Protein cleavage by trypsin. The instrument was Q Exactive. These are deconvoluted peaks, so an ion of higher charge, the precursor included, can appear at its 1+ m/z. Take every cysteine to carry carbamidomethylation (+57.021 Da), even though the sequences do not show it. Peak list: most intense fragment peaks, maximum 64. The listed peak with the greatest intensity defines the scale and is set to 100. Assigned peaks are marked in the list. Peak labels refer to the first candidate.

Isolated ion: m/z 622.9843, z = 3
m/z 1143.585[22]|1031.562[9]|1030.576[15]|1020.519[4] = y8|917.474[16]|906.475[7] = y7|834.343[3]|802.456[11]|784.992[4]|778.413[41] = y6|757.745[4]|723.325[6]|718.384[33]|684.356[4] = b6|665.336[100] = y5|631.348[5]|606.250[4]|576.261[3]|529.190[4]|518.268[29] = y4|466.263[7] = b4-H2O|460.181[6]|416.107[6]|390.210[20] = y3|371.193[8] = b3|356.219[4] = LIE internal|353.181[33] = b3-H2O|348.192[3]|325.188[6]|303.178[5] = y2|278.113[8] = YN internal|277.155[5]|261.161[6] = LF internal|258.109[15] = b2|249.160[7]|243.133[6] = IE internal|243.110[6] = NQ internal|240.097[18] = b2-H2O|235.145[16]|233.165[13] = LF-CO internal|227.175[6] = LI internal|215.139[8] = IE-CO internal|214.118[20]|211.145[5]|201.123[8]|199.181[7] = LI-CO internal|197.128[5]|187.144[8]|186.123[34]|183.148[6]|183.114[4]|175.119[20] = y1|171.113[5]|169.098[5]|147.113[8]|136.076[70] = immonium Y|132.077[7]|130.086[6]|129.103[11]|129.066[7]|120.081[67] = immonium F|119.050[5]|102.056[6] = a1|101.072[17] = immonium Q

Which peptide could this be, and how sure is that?
EQLIEAYNQLFQSQR (0.99)

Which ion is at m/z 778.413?
That peak, m/z 778.413, is y6: the last 6 residues (LFQSQR), charge 1+.